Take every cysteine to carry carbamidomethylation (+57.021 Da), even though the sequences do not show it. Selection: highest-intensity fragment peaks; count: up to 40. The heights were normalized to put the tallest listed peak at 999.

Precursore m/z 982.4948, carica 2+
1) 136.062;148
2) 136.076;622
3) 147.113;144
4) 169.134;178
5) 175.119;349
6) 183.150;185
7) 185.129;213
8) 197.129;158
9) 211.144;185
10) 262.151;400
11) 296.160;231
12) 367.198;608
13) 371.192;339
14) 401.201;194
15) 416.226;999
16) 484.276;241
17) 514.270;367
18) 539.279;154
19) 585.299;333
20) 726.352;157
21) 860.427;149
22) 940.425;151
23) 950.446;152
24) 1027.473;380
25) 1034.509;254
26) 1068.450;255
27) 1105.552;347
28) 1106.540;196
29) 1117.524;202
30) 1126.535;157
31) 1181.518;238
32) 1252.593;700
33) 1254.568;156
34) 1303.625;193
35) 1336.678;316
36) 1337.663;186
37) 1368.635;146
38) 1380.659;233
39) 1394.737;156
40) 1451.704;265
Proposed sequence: ALADILSVLAM[+15.9949]TM[+15.9949]ADPGSR 0.90
Mods: oxidation on M11 and oxidation on M13
Elemental formula: C82H142N22O29S2
Calculated mass: 1962.9754 Da
Intensity explained: 31%
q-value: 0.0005
Species: Ectocarpus siliculosus
Stretches of unproven order: A1-L2, A3-D4, L6-V8, A10-D15, P16-G17
Fragment annotation: 175.119 (y1), 262.151 (y2), 416.226 (y4), 1068.450 (y10), 1181.518 (y11), 185.129 (b2), 371.192 (b4), 484.276 (b5), 1117.524 (y11-CH4SO), 1303.625 (y13-CH4SO)

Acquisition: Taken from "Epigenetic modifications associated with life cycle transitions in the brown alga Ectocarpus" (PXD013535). The sample analysed here came from Ectocarpus siliculosus. Sample conditions: strain: Ec32; material: histones from isolated nuclei; extract: acid-extracted histones, SDS-PAGE gel band, protease digest. Enzyme: trypsin. The instrument was Q Exactive HF-X, and the fragmentation method was HCD.